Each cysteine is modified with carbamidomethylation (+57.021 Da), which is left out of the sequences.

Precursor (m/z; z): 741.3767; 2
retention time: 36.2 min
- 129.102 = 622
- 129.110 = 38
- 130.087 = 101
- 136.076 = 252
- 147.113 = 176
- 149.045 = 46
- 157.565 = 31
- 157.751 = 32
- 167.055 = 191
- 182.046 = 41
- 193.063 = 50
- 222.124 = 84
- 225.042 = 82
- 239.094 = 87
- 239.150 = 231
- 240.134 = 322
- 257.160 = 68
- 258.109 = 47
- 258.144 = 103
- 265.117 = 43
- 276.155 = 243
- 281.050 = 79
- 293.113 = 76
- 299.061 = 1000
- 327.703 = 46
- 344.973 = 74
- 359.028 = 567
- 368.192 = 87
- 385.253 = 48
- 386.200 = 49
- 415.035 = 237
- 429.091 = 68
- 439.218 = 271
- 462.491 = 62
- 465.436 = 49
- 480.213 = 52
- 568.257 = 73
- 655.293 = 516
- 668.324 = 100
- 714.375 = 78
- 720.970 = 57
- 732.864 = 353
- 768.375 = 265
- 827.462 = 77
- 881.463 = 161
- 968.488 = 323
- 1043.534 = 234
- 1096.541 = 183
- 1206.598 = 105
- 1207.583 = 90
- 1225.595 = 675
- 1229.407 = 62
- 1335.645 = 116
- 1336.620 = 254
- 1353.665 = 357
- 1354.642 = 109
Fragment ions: y1 147.113, y2 276.155, y3 439.218, y4 568.257, y5 655.293, y6 768.375, y7 881.463, y8 968.488, y9 1096.541, y10 1225.595, b2 257.160, b3 386.200, b6 714.375, b7 827.462, b9 1043.534, b10 1206.598, b11 1335.645, b11 2+ 668.324, y1-H2O 129.102, y1-NH3 130.087, y2-H2O 258.144, y10-H2O 1207.583, y11-NH3 1336.620, b2-H2O 239.150, b2-NH3 240.134, b3-H2O 368.192, precursor-NH3 2+ 732.864, int QE 258.109, int EY-CO 265.117, int EY 293.113, imm. Y 136.076
Potential peptides: {"KQEQSIISEYEK": 0.99}
Modified residues: none; Molecular formula: C64H104N16O24; Calculated monoisotopic mass: 1480.7409 Da; Matched intensity: 64%

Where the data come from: Sample: Homo sapiens. Precursor fragmentation: HCD.